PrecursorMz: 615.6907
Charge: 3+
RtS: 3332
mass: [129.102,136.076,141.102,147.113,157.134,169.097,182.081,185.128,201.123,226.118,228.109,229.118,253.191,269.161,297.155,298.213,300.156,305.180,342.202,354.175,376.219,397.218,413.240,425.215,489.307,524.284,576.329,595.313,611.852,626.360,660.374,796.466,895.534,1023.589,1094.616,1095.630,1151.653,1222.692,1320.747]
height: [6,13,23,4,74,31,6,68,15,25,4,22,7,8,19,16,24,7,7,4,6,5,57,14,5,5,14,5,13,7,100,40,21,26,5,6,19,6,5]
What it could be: {"ALIDIPAGAGAVGLHLASAK": "almost certain"}
Modified residues: none
Chemical formula: C83H141N23O24
Calculated mass: 1844.0520 Da
Mass error: -0.9 ppm
Matched intensity: 88%
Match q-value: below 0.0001
Source protein: CBM-cenC domain-containing protein (CCNA_01604, A0A0H3C9V4)
Precursor neutral mass: 1844.050 Da
Order taken from the database: A1-L2, G8-A9, G10-A11, G13-L14, S18-A19
Peak annotations: 147.113 (y1); 305.180 (y3); 376.219 (y4); 489.307 (y5); 626.360 (y6); 796.466 (y8); 895.534 (y9); 1023.589 (y11); 1151.653 (y13); 576.329 (y13 2+); 1222.692 (y14); 611.852 (y14 2+); 660.374 (y15 2+); 185.128 (b2); 298.213 (b3); 413.240 (b4); 129.102 (y1-H2O); 201.123 (y2-NH3); 157.134 (a2); 141.102 (PA-CO internal); 169.097 (PA internal); 226.118 (PAG internal); 229.118 (ID internal); 297.155 (PAGA internal); 342.202 (LID internal); 354.175 (PAGAG internal); 425.215 (PAGAGA internal)

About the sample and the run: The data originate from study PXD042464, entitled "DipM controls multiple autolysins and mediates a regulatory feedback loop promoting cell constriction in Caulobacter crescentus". The sample material stems from Caulobacter vibrioides. Sample conditions: strain: NA1000 derivative; material: cells; extract: anti-FLAG co-immunoprecipitation after formaldehyde crosslinking. The peptides come from proteins digested with trypsin. These are HCD spectra acquired on Q Exactive Plus.